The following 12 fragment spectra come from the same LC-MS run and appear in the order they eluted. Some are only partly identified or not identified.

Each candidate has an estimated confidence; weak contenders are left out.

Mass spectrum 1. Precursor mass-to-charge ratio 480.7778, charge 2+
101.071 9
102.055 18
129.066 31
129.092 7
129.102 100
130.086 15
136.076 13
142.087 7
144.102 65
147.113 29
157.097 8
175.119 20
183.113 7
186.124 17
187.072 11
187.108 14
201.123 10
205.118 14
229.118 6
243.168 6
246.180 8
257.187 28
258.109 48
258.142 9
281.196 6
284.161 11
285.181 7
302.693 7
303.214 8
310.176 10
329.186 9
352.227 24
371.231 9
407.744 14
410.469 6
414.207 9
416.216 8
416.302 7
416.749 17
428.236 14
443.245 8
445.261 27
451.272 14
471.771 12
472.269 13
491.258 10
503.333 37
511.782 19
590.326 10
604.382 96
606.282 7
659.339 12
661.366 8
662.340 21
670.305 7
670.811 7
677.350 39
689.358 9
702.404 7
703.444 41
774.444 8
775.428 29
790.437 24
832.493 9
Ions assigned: y1 +R 175.12 | y2 +K 303.21 | y3 +I 416.30 | y4 +S 503.33 | y5 +T 604.38 | y5²⁺ 302.69 | y6 +V 703.44 | y6²⁺ 352.23 | y7 +E 832.49 | y7²⁺ 416.75 | y8²⁺ +G 445.26 | b2 +AG 129.07 | b3 +E 258.11 | y4-H2O²⁺ 243.17 | y7-H2O²⁺ 407.74 | a2 101.07 | prec-H2O²⁺ 471.77 | prec-NH3²⁺ 472.27 | immonium E 102.06
Candidate: AGEVTSIKR, probability 99%

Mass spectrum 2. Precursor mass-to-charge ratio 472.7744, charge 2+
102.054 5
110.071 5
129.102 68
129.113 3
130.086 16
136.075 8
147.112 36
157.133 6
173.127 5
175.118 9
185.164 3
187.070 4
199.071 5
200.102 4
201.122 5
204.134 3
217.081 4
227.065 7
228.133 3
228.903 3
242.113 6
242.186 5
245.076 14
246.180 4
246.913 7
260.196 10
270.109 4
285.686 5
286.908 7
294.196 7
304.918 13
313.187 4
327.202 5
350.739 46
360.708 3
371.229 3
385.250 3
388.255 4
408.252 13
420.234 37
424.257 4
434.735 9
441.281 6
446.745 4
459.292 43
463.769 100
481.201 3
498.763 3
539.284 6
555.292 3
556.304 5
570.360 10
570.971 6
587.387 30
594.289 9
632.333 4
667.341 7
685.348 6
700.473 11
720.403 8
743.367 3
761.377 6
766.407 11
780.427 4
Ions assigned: y1 +K 147.11 | y2 +L 260.20 | y3 +Q 388.26 | y4 +A 459.29 | y5 +K 587.39 | y5²⁺ 294.20 | y6 +I 700.47 | y6²⁺ 350.74 | y7²⁺ +D 408.25 | b2 +ED 245.08 | b6 685.35 | y1-H2O 129.10 | y1-NH3 130.09 | y2-H2O 242.19 | y3-NH3 371.23 | y4-H2O 441.28 | y5-NH3 570.36 | y5-NH3²⁺ 285.69 | b2-H2O 227.07 | b5-H2O 539.28 | b6-H2O 667.34 | b7-H2O 780.43 | a1 102.05 | a2 217.08 | prec-H2O²⁺ 463.77 | int. AQ 200.10 | int. AQL 313.19
Candidate: EDIKAQLK, probability 99%

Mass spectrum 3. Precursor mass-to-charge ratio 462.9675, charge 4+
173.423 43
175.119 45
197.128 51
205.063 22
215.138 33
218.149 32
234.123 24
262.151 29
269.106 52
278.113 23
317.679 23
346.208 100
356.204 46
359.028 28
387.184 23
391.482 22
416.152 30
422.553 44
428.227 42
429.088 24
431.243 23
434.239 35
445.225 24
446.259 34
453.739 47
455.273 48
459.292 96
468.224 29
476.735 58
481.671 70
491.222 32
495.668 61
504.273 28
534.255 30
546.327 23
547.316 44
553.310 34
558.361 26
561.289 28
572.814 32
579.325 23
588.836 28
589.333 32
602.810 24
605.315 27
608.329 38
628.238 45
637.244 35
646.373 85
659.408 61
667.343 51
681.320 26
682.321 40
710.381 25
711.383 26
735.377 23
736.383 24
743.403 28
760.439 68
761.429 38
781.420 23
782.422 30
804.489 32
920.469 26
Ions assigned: y2 +AK 218.15 | y4 +GA 346.21 | y5 +L 459.29 | y6 +V 558.36 | y7 +T 659.41 | b2 +MH 269.11 | b9²⁺ 495.67 | b12-H2O²⁺ 637.24
Candidate: MHGC[+58.0055]GHDGHVTTVLGAAK, probability 90%

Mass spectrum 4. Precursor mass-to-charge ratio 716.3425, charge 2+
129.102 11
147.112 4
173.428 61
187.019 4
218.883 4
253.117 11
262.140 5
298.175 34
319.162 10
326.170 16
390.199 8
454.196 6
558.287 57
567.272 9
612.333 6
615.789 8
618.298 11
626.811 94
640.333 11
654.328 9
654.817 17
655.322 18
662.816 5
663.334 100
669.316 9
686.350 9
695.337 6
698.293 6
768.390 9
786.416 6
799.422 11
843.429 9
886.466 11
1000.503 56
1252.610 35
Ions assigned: nothing assigned
Candidate: none found

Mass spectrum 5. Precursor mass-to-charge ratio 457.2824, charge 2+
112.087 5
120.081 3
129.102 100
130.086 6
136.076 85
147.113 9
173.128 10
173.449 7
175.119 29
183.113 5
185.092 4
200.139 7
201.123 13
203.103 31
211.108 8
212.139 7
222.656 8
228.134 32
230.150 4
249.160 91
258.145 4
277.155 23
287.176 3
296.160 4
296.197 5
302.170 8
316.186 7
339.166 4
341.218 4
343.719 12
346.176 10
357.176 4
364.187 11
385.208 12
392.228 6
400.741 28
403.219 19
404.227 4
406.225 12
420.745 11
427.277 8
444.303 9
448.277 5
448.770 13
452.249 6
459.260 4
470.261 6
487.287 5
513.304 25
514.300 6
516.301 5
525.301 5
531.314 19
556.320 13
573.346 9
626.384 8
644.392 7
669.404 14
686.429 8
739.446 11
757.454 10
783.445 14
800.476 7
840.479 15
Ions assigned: y1 +R 175.12 | y3 +LR 444.30 | y4 +E 573.35 | y4²⁺ 287.18 | y5 +I 686.43 | y5²⁺ 343.72 | y6 +N 800.48 | y6²⁺ 400.74 | b2 +IN 228.13 | b3 +I 341.22 | b4 +E 470.26 | b6 +LR 739.45 | y3-NH3 427.28 | y4-NH3 556.32 | y5-NH3 669.40 | y6-NH3 783.45 | y6-NH3²⁺ 392.23 | b2-NH3 211.11 | b4-H2O 452.25 | a2 200.14 | prec-H2O²⁺ 448.28 | prec-NH3²⁺ 448.77 | int. NIE-H2O 339.17 | int. NIE 357.18 | immonium R-NH3 112.09
Candidate: INIELRR, probability 80% or something unlisted, probability 20%

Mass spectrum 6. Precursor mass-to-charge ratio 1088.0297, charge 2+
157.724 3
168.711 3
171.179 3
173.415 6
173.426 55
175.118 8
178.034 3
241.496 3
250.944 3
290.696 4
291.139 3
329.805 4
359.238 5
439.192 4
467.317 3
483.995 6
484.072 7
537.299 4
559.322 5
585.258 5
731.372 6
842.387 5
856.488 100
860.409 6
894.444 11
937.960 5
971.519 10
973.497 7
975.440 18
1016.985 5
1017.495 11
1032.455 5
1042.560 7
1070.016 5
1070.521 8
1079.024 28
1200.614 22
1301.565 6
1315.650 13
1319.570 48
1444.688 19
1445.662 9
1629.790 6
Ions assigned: nothing assigned
Candidate: no reliable match

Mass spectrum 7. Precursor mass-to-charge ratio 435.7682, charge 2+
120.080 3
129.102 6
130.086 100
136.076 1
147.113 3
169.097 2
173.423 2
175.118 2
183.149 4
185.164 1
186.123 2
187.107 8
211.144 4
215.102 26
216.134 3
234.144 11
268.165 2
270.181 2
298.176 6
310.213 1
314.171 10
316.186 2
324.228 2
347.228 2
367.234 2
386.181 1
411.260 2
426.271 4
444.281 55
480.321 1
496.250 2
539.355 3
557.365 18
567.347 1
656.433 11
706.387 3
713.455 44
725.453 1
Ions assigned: y1 +K 147.11 | y4 +SPL 444.28 | y5 +L 557.37 | b3 +LEA 314.17 | y1-H2O 129.10 | y1-NH3 130.09 | y4-H2O 426.27 | y5-H2O 539.36 | y5-H2O²⁺ 270.18 | int. PL-CO 183.15 | int. PL 211.14 | int. LSP 298.18 | int. LSPL 411.26
Candidate: LEALSPLK, probability 30% or something unlisted, probability 70%

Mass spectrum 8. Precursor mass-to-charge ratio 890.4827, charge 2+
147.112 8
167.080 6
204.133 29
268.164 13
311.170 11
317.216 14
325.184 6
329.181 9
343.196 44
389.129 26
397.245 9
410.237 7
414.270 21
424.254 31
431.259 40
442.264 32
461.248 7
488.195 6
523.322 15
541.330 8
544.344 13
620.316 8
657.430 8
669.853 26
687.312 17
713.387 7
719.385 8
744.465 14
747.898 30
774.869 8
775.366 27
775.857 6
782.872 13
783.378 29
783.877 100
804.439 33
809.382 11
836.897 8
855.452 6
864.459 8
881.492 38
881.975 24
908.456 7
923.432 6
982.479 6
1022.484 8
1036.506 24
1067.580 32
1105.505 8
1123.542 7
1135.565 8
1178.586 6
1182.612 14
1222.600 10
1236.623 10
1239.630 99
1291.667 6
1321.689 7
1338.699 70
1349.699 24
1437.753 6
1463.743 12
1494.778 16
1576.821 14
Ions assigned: nothing assigned
Candidate: no reliable match

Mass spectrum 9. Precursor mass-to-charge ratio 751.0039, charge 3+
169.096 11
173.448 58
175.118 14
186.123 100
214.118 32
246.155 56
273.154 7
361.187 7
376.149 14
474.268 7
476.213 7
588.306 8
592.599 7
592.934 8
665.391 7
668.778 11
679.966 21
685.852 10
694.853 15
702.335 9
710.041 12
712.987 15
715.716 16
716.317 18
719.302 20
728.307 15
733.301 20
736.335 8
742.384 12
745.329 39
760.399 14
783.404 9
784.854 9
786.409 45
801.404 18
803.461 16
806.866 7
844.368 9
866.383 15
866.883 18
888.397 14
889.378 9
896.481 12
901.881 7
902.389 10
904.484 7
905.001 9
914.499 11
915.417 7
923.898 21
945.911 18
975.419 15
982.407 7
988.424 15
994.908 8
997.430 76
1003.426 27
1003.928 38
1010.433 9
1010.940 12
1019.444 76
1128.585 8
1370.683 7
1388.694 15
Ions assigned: nothing assigned
Candidate: unidentified

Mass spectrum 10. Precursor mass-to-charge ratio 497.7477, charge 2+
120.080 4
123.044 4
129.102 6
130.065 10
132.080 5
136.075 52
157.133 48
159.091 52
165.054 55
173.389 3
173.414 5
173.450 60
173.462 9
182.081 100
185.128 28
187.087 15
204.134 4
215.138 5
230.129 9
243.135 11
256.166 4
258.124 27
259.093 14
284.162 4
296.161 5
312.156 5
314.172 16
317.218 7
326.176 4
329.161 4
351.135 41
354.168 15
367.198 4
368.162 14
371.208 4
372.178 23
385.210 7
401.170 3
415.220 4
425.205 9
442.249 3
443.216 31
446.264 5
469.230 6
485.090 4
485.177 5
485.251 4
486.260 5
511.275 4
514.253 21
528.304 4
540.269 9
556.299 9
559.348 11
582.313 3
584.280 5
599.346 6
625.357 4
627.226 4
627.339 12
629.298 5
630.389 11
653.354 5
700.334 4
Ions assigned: y1 +Y 182.08 | y2 +W 368.16 | b2 +AL 185.13 | b3 +E 314.17 | b4 +E 443.22 | b5 +I 556.30 | b6 +A 627.34 | b3-H2O 296.16 | b4-H2O 425.21 | a2 157.13 | a4 415.22 | a5 528.30 | a6 599.35 | int. LE-CO 215.14 | int. AW-CO 230.13 | int. LE 243.14 | int. AW 258.12 | int. EE 259.09 | int. LEE-H2O 354.17 | int. IAW 371.21 | int. LEE 372.18 | immonium Y 136.08 | immonium W 159.09
Candidate: ALEEIAWY, probability 85% or something unlisted, probability 15%

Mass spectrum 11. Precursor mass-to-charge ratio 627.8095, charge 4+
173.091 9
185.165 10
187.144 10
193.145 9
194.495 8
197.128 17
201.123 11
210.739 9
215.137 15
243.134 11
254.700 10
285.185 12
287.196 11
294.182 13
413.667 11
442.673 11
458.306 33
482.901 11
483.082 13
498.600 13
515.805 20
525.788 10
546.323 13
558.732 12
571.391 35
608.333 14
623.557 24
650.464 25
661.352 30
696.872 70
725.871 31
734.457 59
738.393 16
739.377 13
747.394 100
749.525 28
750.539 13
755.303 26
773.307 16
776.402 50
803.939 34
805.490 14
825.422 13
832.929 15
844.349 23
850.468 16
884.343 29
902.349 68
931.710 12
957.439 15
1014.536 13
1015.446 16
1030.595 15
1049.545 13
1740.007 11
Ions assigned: nothing assigned
Candidate: no peptide assigned

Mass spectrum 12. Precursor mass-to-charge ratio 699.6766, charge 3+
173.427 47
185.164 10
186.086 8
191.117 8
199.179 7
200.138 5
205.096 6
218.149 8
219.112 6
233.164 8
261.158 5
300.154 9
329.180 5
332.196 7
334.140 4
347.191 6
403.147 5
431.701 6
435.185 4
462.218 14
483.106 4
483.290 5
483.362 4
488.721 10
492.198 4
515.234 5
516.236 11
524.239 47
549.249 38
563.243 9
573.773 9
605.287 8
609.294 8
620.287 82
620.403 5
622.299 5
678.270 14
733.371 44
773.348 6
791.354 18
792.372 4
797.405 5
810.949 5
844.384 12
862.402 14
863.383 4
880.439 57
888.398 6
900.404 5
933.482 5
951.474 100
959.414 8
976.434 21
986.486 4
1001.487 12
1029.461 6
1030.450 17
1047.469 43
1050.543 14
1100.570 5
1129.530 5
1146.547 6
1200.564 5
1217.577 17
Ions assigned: y2 +AK 218.15 | y3 +E 347.19 | y4 +D 462.22 | y5 +S 549.25 | y6 +A 620.29 | y7 +L 733.37 | y8 +F 880.44 | y9 +A 951.47 | y10 +V 1050.54 | b2 +FG 205.10 | b3 +E 334.14 | b4 +T 435.19 | b5 +Q 563.24 | b6 +D 678.27 | b7 +I 791.35 | b9 +AN 976.43 | b10 +A 1047.47 | b11 +V 1146.55 | b12 +A 1217.58 | y2-H2O 200.14 | y3-H2O 329.18 | b7-H2O 773.35 | b8-H2O 844.38 | b9-NH3 959.41 | b10-H2O 1029.46 | b10-NH3 1030.45 | int. AN 186.09 | int. AF-CO 191.12 | int. AF 219.11 | int. FL-CO 233.16 | int. FL 261.16 | int. DIA 300.15 | int. AFL 332.20 | int. ASDE 403.15
Candidate: FGETQDIANAVAFLASDEAK, probability 95%

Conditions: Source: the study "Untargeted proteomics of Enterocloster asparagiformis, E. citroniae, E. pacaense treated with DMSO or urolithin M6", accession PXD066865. Anaerobic cultures treated 4 h with 50 µM urolithin M6 or DMSO; cells pelleted, PBS-washed, sonicated in Tris/NaCl lysis buffer with protease inhibitors; soluble proteins analysed by untargeted LC-MS/MS on an Orbitrap Fusion. Sample details: material: cell lysate; treatment: vehicle (DMSO); time: 4 h. Digestion enzyme: trypsin. Acquired on Orbitrap Fusion.